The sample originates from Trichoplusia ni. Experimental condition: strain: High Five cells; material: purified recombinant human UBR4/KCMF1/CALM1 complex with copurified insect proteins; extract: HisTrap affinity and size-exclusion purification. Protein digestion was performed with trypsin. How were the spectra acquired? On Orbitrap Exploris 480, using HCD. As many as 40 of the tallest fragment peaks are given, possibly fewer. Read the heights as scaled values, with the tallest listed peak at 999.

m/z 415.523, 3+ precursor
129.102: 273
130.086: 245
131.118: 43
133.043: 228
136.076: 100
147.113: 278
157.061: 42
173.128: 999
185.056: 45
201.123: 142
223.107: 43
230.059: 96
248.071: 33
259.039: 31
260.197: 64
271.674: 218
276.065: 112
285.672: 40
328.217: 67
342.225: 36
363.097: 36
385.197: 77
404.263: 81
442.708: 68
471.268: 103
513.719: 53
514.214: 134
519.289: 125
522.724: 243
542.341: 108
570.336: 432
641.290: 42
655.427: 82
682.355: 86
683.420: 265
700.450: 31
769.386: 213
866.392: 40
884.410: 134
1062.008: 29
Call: SLC(+57.02)DSYDRTK
Est. probability: 0.99
Alternatives: none close
Mods: carbamidomethylation on C3
Formula: C50H81N15O20S
Theoretical neutral mass: 1243.5503 Da
Matched intensity: 67%
Cleavages seen: 7 of 9
Organism: Trichoplusia ni
Neutral mass: 1243.547 Da
Residues whose order the peaks leave open: S1-L2, R8-T9
Annotated peaks: {"y1-H2O": 129.10, "y1-NH3": 130.09, "imm. C(cam)": 133.04, "imm. Y": 136.08, "y1": 147.11, "a2": 173.13, "b2": 201.12, "internal C(+57.02)D-CO": 248.07, "internal C(+57.02)D": 276.07, "internal C(+57.02)DS": 363.10, "y6(2+)": 385.20, "y3": 404.26, "y7(2+)": 442.71, "y8-H2O(2+)": 513.72, "y8-NH3(2+)": 514.21, "y4": 519.29, "y8(2+)": 522.72, "y5": 682.36, "y6": 769.39, "y7-H2O": 866.39, "y7": 884.41}